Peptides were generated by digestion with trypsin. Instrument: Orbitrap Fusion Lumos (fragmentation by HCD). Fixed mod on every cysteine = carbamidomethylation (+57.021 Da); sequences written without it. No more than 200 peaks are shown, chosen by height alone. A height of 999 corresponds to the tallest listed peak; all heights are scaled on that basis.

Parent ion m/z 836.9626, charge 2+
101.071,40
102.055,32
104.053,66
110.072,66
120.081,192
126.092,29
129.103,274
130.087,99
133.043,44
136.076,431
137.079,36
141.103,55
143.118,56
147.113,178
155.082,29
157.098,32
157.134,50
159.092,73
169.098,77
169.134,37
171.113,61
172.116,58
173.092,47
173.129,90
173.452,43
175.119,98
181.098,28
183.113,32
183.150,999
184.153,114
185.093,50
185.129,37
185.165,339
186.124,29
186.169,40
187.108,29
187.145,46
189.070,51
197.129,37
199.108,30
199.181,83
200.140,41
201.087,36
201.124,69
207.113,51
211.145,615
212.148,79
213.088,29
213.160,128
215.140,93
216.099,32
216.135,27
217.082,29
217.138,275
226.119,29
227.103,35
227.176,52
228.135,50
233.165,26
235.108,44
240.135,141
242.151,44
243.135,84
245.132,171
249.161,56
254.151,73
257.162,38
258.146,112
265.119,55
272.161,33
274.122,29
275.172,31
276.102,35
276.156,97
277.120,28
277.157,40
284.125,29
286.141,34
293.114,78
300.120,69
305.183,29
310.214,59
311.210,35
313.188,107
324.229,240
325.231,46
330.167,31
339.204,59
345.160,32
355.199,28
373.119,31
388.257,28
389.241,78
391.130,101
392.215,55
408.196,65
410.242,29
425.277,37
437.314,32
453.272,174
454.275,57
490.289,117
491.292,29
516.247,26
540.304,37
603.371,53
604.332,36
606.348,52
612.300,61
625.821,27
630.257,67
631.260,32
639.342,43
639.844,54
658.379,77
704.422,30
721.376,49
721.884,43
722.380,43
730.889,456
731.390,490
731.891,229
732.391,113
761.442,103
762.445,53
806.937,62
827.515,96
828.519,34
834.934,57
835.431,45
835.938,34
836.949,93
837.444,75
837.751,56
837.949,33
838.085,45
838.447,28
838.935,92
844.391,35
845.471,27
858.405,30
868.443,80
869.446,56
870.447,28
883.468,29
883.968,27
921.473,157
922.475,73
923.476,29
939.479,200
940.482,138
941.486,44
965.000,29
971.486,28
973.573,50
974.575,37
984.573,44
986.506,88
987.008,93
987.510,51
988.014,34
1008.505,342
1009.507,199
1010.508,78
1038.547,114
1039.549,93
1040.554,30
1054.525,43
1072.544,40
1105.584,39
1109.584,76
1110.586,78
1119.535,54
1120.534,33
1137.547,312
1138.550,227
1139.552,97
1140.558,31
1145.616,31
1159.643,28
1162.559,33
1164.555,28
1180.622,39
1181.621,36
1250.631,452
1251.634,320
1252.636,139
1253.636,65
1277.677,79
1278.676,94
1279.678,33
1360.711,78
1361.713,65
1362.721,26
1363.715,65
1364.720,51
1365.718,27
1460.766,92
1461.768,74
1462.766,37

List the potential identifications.
LVPILESCGTLTLEK (confident, 99%)

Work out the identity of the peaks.
102.055 → Imm-E
129.103 → y1-H2O
130.087 → y1-NH3
133.043 → Imm-C(cam)
147.113 → y1
185.165 → a2
186.169 → a2 isotope
213.160 → b2
254.151 → internal GTL-H2O
258.146 → y2-H2O
272.161 → internal GTL
276.156 → y2
277.157 → y2 isotope
310.214 → b3
324.229 → internal PIL
325.231 → internal PIL isotope
330.167 → internal LES
389.241 → y3
453.272 → internal PILE
454.275 → internal PILE isotope
490.289 → y4
491.292 → y4 isotope
540.304 → internal PILES
603.371 → y5
625.821 → y11++
704.422 → y6
730.889 → y13++
731.390 → y13++ isotope
731.891 → y13++ 2nd isotope
732.391 → y13++ 3rd isotope
761.442 → y7
762.445 → y7 isotope
921.473 → y8
922.475 → y8 isotope
923.476 → y8 2nd isotope
1008.505 → y9
1009.507 → y9 isotope
1010.508 → y9 2nd isotope
1119.535 → y10-H2O
1120.534 → y10-H2O isotope
1137.547 → y10
1138.550 → y10 isotope
1139.552 → y10 2nd isotope
1140.558 → y10 3rd isotope
1250.631 → y11
1251.634 → y11 isotope
1252.636 → y11 2nd isotope
1253.636 → y11 3rd isotope
1363.715 → y12
1364.720 → y12 isotope
1365.718 → y12 2nd isotope
1460.766 → y13
1461.768 → y13 isotope
1462.766 → y13 2nd isotope

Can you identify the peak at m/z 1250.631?
Peak m/z 1250.631 -> y11: the last 11 residues (LESCGTLTLEK), charge 1+.

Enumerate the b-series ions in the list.
b2 and b3.

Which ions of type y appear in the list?
y1, y2, y3, y4, y5, y6, y7, y8, y9, y10, y11, y12 and y13.